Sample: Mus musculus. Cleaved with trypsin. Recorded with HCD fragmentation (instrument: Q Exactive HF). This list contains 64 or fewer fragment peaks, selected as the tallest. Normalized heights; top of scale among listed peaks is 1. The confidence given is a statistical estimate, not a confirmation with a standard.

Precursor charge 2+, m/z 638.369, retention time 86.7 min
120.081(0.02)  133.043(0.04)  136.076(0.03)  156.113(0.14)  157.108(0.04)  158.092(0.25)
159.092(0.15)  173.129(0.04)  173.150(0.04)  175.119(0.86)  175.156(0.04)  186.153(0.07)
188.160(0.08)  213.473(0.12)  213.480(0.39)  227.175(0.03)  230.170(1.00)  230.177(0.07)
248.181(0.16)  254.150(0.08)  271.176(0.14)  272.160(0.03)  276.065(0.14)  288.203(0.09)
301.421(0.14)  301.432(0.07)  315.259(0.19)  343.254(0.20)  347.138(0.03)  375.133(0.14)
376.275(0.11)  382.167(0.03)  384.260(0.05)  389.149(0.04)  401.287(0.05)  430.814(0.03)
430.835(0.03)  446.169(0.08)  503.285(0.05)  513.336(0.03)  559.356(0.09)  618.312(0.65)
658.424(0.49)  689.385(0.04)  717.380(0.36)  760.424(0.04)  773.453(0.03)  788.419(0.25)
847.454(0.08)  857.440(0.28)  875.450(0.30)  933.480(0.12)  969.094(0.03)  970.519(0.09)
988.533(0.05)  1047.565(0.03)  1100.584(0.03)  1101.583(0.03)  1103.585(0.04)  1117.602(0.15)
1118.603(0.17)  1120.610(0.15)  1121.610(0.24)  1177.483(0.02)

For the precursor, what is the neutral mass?
1274.723 Da = 2 × (m/z − 1.00728).

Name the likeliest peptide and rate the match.
(+229.16)-LC(+57.02)DVASLLR
Confidence: 99%

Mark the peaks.
175.119 is y1; 288.203 is y2; 401.287 is y3; 559.356 is y5; 658.424 is y6; 773.453 is y7; 933.480 is y8; 343.254 is b1; 503.285 is b2; 618.312 is b3; 717.380 is b4; 788.419 is b5; 875.450 is b6; 988.533 is b7; 157.108 is y1-H2O; 158.092 is y1-NH3; 271.176 is y2-NH3; 384.260 is y3-NH3; 857.440 is b6-H2O; 970.519 is b7-H2O; 315.259 is a1; 689.385 is a4; 760.424 is a5; 847.454 is a6; 227.175 is int. LL; 254.150 is int. ASL-H2O; 272.160 is int. ASL; 276.065 is int. C(+57.02)D; 375.133 is int. C(+57.02)DV; 446.169 is int. C(+57.02)DVA; 133.043 is C(cam) immonium; 230.170 is intact tag

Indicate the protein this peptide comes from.
ELAV-like protein (Elavl2, B1AXZ5), residues 5 to 13.

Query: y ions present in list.
y1, y2, y3, y5, y6, y7 and y8.

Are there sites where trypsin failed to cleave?
Count: 0.

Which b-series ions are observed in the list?
b1, b2, b3, b4, b5, b6 and b7.